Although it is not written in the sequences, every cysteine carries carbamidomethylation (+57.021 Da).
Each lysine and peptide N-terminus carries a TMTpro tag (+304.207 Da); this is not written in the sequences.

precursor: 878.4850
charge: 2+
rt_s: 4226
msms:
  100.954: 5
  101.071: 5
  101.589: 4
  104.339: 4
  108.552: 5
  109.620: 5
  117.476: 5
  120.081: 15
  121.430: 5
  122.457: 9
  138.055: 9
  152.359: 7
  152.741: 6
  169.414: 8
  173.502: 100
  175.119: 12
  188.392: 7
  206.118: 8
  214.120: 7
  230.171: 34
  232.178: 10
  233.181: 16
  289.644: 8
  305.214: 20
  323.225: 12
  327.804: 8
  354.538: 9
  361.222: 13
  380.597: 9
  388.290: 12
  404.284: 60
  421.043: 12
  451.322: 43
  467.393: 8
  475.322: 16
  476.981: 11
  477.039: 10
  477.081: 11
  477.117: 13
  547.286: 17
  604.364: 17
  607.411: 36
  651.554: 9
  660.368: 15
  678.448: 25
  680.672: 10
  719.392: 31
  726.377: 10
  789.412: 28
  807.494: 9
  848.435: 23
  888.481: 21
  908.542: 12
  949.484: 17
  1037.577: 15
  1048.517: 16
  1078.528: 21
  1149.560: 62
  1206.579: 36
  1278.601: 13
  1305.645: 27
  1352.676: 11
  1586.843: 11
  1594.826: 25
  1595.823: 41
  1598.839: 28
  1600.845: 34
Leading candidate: VAEDETEAGVK (almost certain, 99%)
Theoretical neutral mass: 1754.9547 Da; Precursor mass error: +0.4 ppm; Explained intensity: 41%; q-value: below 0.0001; Protein: Amino acid transporter heavy chain SLC3A2 (Slc3a2, P10852); Residues: 43-53; Precursor neutral mass: 1754.955 Da; Stretches of unproven order: none
Annotation:
mz,ion
305.214,cleaved tag
404.284,b1
451.322,y1
475.322,b2
604.364,b3
607.411,y3
678.448,y4
719.392,b4
807.494,y5
848.435,b5
908.542,y6
949.484,b6
1037.577,y7
1078.528,b7
1149.560,b8
1206.579,b9
1305.645,b10
1352.676,y10

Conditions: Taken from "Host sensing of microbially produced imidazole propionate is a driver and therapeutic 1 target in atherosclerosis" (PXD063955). The sample derives from Mus musculus. Protein cleavage by trypsin. Which instrument and fragmentation? Orbitrap Fusion and HCD.